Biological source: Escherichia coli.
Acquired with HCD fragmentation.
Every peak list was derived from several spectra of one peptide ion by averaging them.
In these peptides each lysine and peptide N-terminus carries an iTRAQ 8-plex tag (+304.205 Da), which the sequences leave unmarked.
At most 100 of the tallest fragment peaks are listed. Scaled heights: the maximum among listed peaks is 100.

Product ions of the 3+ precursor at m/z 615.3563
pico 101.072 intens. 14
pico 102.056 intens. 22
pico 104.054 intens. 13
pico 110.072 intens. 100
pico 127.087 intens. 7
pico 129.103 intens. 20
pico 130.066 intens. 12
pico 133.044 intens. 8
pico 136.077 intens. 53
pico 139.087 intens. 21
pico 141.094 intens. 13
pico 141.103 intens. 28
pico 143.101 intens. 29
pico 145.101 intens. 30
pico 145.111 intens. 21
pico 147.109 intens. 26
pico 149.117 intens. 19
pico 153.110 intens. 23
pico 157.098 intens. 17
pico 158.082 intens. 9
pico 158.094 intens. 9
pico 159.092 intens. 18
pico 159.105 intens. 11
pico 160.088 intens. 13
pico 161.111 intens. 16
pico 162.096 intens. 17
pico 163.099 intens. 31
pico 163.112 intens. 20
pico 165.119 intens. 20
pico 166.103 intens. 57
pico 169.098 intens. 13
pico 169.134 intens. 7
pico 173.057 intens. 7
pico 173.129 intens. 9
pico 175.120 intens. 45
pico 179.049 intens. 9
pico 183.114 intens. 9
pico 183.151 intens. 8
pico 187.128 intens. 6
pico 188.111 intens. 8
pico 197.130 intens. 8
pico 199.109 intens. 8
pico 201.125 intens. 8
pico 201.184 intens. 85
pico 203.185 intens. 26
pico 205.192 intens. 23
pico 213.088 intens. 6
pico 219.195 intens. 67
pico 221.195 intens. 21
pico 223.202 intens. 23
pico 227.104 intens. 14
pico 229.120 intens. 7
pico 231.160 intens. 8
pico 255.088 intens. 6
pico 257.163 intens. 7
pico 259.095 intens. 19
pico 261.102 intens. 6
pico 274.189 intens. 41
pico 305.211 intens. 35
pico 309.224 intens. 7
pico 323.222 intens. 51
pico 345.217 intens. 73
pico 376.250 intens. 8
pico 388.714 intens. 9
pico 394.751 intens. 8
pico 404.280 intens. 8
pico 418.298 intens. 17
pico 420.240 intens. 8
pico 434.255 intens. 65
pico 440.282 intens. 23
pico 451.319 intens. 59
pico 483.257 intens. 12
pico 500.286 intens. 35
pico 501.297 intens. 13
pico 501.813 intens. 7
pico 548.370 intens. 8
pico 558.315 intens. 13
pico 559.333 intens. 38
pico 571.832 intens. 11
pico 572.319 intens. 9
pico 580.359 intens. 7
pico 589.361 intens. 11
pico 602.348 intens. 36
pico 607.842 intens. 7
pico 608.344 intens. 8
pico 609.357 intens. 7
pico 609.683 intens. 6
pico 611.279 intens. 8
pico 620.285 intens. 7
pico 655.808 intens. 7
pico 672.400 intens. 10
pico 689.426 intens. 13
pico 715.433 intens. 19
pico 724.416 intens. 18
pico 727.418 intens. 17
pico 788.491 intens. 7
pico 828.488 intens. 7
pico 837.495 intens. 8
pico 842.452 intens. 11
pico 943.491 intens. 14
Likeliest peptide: RIDVLTDNLPEVR (confident)
Formula: C73[13C]7H138N23[15N]O25
Monoisotopic mass: 1843.0470 Da
Matched intensity: 23%
Cleavages seen: 9 of 12
Protein: Acyl carrier protein phosphodiesterase (acpH, P21515)
Position in protein: 47-59
Ions assigned:
ion	m/z
Imm-E	102.056
y1-17	158.094
y1	175.120
b1^2+	231.160
y2-17	257.163
y2	274.189
cleaved tag	305.211
b3^2+	345.217
b4^2+	394.751
y4-17	483.257
y4	500.286
y4 M+1	501.297
b6^2+	501.813
b7^2+	559.333
b8-17^2+	607.842
b8-17^2+ M+1	608.344
precursor-18^3+	609.357
precursor-17^3+	609.683
b3-17	672.400
b3	689.426
y6	727.418
b4	788.491
y7	842.452
y8	943.491